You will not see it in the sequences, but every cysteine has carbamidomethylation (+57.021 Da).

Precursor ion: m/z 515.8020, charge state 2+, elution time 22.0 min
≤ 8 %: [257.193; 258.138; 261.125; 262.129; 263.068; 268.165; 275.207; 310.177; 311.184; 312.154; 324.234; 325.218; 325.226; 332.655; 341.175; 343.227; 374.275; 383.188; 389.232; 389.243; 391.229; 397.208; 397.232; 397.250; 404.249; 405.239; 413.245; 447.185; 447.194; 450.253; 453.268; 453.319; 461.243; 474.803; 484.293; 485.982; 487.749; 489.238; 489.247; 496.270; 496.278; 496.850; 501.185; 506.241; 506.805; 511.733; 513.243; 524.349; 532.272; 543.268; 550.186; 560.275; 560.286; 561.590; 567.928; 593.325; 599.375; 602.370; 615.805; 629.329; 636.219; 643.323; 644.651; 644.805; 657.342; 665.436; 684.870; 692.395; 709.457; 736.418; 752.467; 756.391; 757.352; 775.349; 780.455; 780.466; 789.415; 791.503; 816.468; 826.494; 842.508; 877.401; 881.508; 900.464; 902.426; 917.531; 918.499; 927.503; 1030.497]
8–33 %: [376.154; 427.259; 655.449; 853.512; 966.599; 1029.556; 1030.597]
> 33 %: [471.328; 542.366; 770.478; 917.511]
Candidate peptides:
* LM(+15.99)DIAPVKK | 99%
PTMs: oxidation on M2 | Precursor error: +0.2 ppm | Residues the ladder does not order: none
Peaks accounted for: 261.125 (b2), 263.068 (internal M(+15.99)D), 268.165 (internal APV), 275.207 (y2), 312.154 (b3-CH4SO), 325.226 (internal PVK), 374.275 (y3), 376.154 (b3), 397.208 (internal DIAP), 450.253 (y8-H2O++), 453.319 (y4-H2O), 461.243 (a4), 471.328 (y4), 489.238 (b4), 496.278 (b5-CH4SO), 542.366 (y5), 560.275 (b5), 593.325 (b6-CH4SO), 655.449 (y6), 692.395 (b7-CH4SO), 752.467 (y7-H2O), 756.391 (b7), 770.478 (y7), 853.512 (y8-CH4SO), 917.511 (y8), 1030.597 (prec)

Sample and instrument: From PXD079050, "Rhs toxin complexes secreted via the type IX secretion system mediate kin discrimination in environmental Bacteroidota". Sample organism: Chryseobacterium nematophagum. The study asks how Rhs toxin complexes (RtnA, RtnB, RtnC) of Chryseobacterium nematophagum are secreted and whether secretion depends on the type IX secretion system. Culture supernatant proteins (secretomes) from wild type and a T9SS mutant were compared by label-free proteomics, three replicates each. Experimental condition: material: culture supernatant (secreted proteins); time: overnight culture; extract: TCA precipitation. Cleaved with trypsin. Instrument | timsTOF HT.